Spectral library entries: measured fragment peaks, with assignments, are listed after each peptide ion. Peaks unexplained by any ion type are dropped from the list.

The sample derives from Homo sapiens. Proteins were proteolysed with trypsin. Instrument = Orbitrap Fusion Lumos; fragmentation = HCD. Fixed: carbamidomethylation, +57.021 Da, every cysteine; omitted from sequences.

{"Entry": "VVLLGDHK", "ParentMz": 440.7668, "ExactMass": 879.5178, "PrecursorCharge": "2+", "mz": [110.071, 129.102, 147.113, 171.149, 185.165, 199.144, 199.180, 213.160, 227.174, 266.161, 284.171, 310.115, 312.227, 341.697, 391.232, 423.198, 438.208, 456.219, 551.292, 569.303, 664.377, 682.387, 781.455], "intensity": [3, 6, 4, 92, 5, 52, 9, 5, 2, 10, 33, 5, 13, 8, 2, 3, 8, 27, 4, 37, 10, 100, 15], "assignment": ["imm(H)", "y1-H2O+", "y1+", "a2+", "int. VL-CO", "b2+", "int. LL-CO", "int. VL", "int. LL", "y2-H2O+", "y2+", "int. GDH", "b3+", "y6++", "y7++", "int. LGDH", "y4-H2O+", "y4+", "y5-H2O+", "y5+", "y6-H2O+", "y6+", "y7+"]}
P(correct): 99%